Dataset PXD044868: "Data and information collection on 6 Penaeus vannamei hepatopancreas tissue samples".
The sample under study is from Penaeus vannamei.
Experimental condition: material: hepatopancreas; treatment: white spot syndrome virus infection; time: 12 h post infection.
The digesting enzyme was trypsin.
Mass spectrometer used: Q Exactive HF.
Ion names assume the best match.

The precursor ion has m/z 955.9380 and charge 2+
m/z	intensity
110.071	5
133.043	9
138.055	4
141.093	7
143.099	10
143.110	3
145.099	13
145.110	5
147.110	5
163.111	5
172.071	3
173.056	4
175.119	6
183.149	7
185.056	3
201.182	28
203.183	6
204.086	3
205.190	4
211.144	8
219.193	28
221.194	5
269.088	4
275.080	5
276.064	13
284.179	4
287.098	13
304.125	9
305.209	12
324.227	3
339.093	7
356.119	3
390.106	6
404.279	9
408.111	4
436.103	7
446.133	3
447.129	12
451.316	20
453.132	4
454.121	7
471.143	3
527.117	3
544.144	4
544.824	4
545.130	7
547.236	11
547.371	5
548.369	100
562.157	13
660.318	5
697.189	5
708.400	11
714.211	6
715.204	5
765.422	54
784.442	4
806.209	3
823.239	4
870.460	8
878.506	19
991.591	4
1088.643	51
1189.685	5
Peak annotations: 548.369 = y(2), 765.422 = y(4), 1088.643 = y(7), 451.316 = y(1), 878.506 = y(5), 287.098 = b(3), 276.064 = internal-C[Carbamidomethyl]D, 562.157 = b(5), 447.129 = b(4), 708.400 = y(3), 133.043 = C(cam) immonium, 211.144 = internal-PL, 545.130 = b(5)-NH3, 183.149 = internal-PL-CO, 390.106 = internal-NC[Carbamidomethyl]D, 1189.685 = y(8), 275.080 = internal-NC[Carbamidomethyl], 544.824 = y(7)++, 544.144 = b(5)-H2O, 173.056 = b(2), 269.088 = b(3)-H2O, 823.239 = b(7), 991.591 = y(6), 324.227 = internal-PLL, 172.071 = internal-GN, 806.209 = b(7)-NH3
Call: DGNC[Carbamidomethyl]DC[Carbamidomethyl]TPLLGC[Carbamidomethyl]PK[iTRAQ8plex] [almost certain]
Modified residues: carbamidomethylation on C4, carbamidomethylation on C6, carbamidomethylation on C12 and an iTRAQ 8-plex tag on K14
Molecular formula: C70[13C]7H127N22[15N]O27S3
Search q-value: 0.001
Protein match: Kazal-type proteinase inhibitor (Q673H2)
Location: 165-178
Observed mass: 1909.861 Da
Stretches of unproven order: D1-G2